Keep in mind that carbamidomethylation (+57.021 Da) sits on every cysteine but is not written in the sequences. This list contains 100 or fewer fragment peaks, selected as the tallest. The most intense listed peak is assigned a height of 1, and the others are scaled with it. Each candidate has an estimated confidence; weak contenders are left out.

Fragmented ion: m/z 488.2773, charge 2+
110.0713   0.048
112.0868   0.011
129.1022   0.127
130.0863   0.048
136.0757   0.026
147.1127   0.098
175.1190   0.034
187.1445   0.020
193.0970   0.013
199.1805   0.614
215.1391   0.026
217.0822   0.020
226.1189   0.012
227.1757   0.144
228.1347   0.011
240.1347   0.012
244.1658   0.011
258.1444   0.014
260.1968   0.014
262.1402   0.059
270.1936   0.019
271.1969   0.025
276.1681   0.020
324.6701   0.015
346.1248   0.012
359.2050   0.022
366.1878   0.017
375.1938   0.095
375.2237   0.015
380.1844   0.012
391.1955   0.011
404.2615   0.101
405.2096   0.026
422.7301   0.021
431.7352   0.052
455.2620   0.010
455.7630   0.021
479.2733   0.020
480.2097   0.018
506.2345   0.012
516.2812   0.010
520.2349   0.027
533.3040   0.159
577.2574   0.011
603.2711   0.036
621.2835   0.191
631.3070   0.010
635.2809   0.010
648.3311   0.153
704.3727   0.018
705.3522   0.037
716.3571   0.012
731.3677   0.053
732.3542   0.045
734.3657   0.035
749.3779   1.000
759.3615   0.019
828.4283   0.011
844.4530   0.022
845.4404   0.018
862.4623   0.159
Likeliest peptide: IITDETRK, probability 0.99
Formula: C41H74N12O15
Precursor error: +0.4 ppm
Matched intensity: 78%
Measured neutral mass: 974.540 Da
Residues the ladder does not order: T6-R7
Peak labels:
749.3779  y6
199.1805  a2
533.3040  y4
862.4623  y7
648.3311  y5
227.1757  b2
129.1022  y1-H2O
404.2615  y3
147.1127  y1
375.1938  y6²⁺
731.3677  y6-H2O
431.7352  y7²⁺
130.0863  y1-NH3
732.3542  y6-NH3
215.1391  int(IT)
844.4530  y7-H2O
422.7301  y7-H2O²⁺
479.2733  precursor-H2O²⁺
217.0822  int(TD)
187.1445  int(IT-CO)
845.4404  y7-NH3
366.1878  y6-H2O²⁺
324.6701  y5²⁺
346.1248  int(TDE)
112.0868  imm(R-NH3)
516.2812  y4-NH3
631.3070  y5-NH3

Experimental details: Digestion was done with trypsin. Spectra were acquired by HCD fragmentation; the instrument was Orbitrap Exploris 480.